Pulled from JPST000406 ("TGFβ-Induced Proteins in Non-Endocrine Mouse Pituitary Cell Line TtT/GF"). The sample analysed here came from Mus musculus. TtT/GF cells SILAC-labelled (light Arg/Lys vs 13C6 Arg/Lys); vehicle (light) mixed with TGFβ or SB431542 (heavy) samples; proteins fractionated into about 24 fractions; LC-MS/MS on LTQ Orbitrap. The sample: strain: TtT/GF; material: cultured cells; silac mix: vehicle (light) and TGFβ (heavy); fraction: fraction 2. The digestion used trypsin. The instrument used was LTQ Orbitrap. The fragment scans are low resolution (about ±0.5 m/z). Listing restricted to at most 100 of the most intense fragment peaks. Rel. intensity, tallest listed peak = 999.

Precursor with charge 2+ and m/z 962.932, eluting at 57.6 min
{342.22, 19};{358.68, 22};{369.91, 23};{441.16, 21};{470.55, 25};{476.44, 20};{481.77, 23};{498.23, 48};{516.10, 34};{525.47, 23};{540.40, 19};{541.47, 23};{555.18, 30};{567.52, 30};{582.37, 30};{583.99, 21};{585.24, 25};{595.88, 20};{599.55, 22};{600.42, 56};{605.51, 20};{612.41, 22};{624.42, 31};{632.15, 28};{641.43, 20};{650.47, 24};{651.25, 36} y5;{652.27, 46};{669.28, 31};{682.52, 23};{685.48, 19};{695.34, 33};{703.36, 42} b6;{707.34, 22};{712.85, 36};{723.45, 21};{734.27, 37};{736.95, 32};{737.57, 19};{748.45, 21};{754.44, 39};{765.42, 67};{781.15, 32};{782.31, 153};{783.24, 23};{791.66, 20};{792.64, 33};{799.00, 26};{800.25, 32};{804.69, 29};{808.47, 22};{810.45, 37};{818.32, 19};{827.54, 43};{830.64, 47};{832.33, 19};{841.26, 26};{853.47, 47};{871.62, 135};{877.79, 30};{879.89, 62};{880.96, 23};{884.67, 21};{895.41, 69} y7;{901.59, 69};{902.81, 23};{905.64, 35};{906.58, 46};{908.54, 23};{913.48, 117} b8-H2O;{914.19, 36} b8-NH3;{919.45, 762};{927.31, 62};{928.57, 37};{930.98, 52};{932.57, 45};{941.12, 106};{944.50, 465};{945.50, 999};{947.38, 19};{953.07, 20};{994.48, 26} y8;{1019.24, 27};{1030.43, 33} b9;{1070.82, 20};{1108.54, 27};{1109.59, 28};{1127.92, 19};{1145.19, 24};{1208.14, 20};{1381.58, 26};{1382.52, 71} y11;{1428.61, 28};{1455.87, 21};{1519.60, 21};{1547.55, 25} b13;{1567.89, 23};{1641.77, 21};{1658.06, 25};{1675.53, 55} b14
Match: GWNGQC[+57.0215]LDVDEC[+57.0215]LQPK[+6.0201] [90%]
Modified residues: carbamidomethylation on C6, carbamidomethylation on C12 and a heavy SILAC label on K16; Theoretical neutral mass: 1923.8551 Da; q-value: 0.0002; Protein match: Latent-transforming growth factor beta-binding protein 1 (Ltbp1, Q8CG19); Location: 1023-1038; Protein's organism: Mus musculus; Observed mass: 1923.849 Da